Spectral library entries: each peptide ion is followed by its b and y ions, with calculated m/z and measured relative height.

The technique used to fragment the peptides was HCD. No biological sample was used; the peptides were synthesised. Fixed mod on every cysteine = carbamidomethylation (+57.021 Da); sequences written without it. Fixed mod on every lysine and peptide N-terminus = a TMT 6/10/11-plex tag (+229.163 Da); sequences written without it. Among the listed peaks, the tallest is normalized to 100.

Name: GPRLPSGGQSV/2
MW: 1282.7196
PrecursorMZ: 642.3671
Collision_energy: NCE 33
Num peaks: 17
118.086 7 y1
205.118 37 y2
287.192 16 b1
333.177 3 y3
375.745 4 b5 2+
419.261 5 b6 2+
447.772 7 b7 2+
476.282 13 b8 2+
540.312 74 b9 2+
583.828 100 b10 2+
631.305 21 y7
653.430 14 b4
744.389 8 y8
837.514 3 b6
894.536 4 b7
997.543 9 y10
1079.616 16 b9

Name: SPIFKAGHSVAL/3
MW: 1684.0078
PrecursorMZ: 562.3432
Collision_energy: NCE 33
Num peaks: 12
132.102 4 y1
203.139 13 y2
317.202 7 b1
516.336 24 b5 2+
526.298 2 y5
527.339 7 b3
551.855 22 b6 2+
580.366 100 b7 2+
648.895 27 b8 2+
692.411 20 b9 2+
741.945 4 b10 2+
777.464 4 b11 2+

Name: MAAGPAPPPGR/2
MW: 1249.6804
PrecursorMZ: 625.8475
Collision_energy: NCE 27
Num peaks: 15
175.119 24 y1
329.193 9 y3
361.211 54 b1
426.246 9 y4
432.248 40 b2
503.285 52 b3
523.299 56 y5
560.306 46 b4
691.389 34 y7
728.396 100 b6
748.410 57 y8
819.447 35 y9
825.449 16 b7
890.484 41 y10
1076.576 8 b10